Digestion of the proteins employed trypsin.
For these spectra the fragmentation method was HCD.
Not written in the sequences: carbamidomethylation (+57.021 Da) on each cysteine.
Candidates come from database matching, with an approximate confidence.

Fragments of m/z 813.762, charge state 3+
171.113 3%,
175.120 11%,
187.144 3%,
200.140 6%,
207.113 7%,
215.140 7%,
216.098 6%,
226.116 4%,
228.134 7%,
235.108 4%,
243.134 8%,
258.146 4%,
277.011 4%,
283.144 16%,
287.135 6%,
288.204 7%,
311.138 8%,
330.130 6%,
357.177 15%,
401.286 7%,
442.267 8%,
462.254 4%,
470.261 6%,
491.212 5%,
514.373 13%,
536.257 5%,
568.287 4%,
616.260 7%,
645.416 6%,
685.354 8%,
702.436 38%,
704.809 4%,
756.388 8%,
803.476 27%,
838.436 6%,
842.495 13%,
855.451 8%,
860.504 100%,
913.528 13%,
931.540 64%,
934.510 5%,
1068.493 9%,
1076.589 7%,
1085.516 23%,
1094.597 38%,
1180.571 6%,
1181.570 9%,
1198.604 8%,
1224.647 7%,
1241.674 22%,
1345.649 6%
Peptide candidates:
- LENINTAVDDIFYAGTGMLLLR	99%
Mods: none; Molecular formula: C109H175N27O34S; Theoretical neutral mass: 2438.2515 Da; Share of listed intensity explained: 91%; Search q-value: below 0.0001; Precursor neutral mass: 2438.264 Da; Order not fixed by the main ion series: L1-E2, N5-T6
Annotated peaks:
m/z 175.120: y1
m/z 288.204: y2
m/z 401.286: y3
m/z 514.373: y4
m/z 645.416: y5
m/z 702.436: y6
m/z 803.476: y7
m/z 860.504: y8
m/z 931.540: y9
m/z 1094.597: y10
m/z 1241.674: y11
m/z 243.134: b2
m/z 357.177: b3
m/z 470.261: b4
m/z 685.354: b6
m/z 756.388: b7
m/z 855.451: b8
m/z 1085.516: b10
m/z 1198.604: b11
m/z 842.495: y8-18
m/z 913.528: y9-18
m/z 1076.589: y10-18
m/z 1224.647: y11-17
m/z 838.436: b8-17
m/z 1068.493: b10-17
m/z 1181.570: b11-17
m/z 215.140: a2
m/z 442.267: a4
m/z 171.113: internal-AV
m/z 200.140: internal-NI-28
m/z 207.113: internal-YA-28
m/z 216.098: internal-NT
m/z 228.134: internal-NI
m/z 235.108: internal-YA
m/z 283.144: internal-FY-28
m/z 287.135: internal-NTA
m/z 311.138: internal-FY
m/z 330.130: internal-VDD
m/z 491.212: internal-DDIF